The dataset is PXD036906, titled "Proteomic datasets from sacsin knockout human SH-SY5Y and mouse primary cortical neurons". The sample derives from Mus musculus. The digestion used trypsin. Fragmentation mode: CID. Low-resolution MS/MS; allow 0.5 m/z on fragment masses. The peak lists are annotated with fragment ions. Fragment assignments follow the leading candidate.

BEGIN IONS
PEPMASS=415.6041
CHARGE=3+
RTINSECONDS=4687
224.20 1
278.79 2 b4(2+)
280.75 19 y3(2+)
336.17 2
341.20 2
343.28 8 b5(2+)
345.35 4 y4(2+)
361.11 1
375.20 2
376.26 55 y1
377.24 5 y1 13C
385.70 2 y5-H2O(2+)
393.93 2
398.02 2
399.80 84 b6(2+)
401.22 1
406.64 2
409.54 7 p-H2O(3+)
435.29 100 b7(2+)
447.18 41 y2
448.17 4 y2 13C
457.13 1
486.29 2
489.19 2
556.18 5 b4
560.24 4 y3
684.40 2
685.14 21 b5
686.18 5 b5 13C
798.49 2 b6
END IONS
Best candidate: (+229.16)-GLGVEIAK(+229.16) [0.90] or (+229.16)-DLINLAK(+229.16) [0.05]
More than one sequence is compatible with the scan.
Elemental formula: C51[13C]8H103N11[15N]2O15 | Calculated mass: 1243.7906 Da | Mass error: -0.1 ppm | Cleavages seen: 4 of 7 | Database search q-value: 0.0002